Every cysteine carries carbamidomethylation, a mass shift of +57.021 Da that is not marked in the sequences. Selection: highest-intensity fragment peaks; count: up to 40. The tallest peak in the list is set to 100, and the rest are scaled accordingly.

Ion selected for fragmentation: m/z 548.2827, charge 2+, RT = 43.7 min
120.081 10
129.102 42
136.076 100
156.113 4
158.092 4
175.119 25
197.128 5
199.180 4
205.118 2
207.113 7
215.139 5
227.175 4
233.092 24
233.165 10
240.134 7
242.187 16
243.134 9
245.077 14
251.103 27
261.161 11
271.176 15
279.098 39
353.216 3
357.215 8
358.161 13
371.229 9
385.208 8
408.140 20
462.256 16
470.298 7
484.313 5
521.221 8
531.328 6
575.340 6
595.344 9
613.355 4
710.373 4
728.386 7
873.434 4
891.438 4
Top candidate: YDEIIKEVS, confident
Formula: C49H78N10O18; Mass error: +1.2 ppm; Intensity explained: 62%; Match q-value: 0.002; Observed mass: 1094.551 Da; Cleavage: one end was not made by the enzyme; Residues whose order the peaks leave open: Y1-D2, K6-E7, V8-S9
Annotated peaks:
120.081 10 n/a
129.102 42 n/a
136.076 100 imm(Y)
156.113 4 n/a
158.092 4 n/a
175.119 25 n/a
197.128 5 n/a
199.180 4 II-CO internal
205.118 2 y2
207.113 7 n/a
215.139 5 EI-CO internal
227.175 4 II internal
233.092 24 n/a
233.165 10 n/a
240.134 7 n/a
242.187 16 IK internal
243.134 9 EI internal
245.077 14 DE internal
251.103 27 a2
261.161 11 n/a
271.176 15 n/a
279.098 39 b2
353.216 3 IKE-H2O internal
357.215 8 KEV internal
358.161 13 DEI internal
371.229 9 IKE internal
385.208 8 n/a
408.140 20 b3
462.256 16 y4
470.298 7 IKEV internal
484.313 5 EIIK internal
521.221 8 b4
531.328 6 n/a
575.340 6 y5
595.344 9 n/a
613.355 4 n/a
710.373 4 n/a
728.386 7 n/a
873.434 4 b7-H2O
891.438 4 b7

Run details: The origin of the sample is Arabidopsis thaliana. Sample details: material: seedlings; time: 10 days growth; medium: liquid half-strength Murashige and Skoog with 1% sucrose; extract: microsomal fraction, anti-GFP immunoprecipitation. Enzymatic digestion was performed using trypsin. The instrument was Q Exactive HF, and the fragmentation method was HCD.